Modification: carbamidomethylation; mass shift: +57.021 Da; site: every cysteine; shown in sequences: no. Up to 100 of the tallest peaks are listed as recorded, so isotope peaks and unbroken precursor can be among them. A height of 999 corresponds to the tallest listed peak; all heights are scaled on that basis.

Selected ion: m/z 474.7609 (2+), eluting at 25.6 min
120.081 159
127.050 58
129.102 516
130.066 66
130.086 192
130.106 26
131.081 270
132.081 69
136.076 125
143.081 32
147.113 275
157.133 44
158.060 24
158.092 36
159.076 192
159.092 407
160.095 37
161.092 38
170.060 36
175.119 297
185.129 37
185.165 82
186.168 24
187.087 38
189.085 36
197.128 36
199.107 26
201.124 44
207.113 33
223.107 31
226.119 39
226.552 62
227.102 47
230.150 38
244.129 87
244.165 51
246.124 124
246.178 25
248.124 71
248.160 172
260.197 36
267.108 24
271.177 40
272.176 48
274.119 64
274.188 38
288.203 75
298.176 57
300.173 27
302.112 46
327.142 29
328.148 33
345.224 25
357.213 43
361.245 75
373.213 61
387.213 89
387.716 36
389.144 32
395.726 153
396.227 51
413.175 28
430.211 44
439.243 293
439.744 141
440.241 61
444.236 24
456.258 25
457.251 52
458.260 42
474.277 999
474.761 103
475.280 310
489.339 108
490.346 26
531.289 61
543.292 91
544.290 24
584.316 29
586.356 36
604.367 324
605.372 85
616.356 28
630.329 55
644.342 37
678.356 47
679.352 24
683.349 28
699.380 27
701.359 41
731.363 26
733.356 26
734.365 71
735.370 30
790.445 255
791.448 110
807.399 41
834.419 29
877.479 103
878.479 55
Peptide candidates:
1. ASWDKITK (almost certain)
Modified residues: none
Calculated mass: 947.5076 Da
Cleavages seen: 7 of 7
Observed mass: 947.507 Da
Annotation:
ion	m/z
y1	147.11
y2	248.16
y3	361.25
y4	489.34
y5	604.37
y6	790.45
y6++	395.73
y7	877.48
y7++	439.24
b2	159.08
b6	701.36
y1-H2O	129.10
y1-NH3	130.09
y2-H2O	230.15
y5-H2O	586.36
y6-NH3++	387.21
b3-H2O	327.14
b6-H2O	683.35
a2	131.08
parent++	474.76
internal-DK	244.13
internal-SW-CO	246.12
internal-SW	274.12
internal-WD	302.11
internal-DKI	357.21
internal-SWD	389.14
internal-WDK	430.21
internal-DKIT	458.26
internal-WDKI	543.29
imm(W)	159.09
y1-H2O 13C	130.11
imm(W) 13C	160.10
y6-NH3++ 13C	387.72
y6++ 13C	396.23
y7++ 13C	439.74
y7++ 13C2	440.24
y4 13C	490.35
internal-WDKI 13C	544.29
y5 13C	605.37
y6 13C	791.45
y7 13C	878.48

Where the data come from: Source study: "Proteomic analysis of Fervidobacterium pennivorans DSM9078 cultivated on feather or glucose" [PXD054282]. Organism: Fervidobacterium pennivorans DSM 9078. Experimental condition: strain: DSM 9078; genome: CP003260. Cleavage enzyme: trypsin. Instrument | Orbitrap Exploris 480.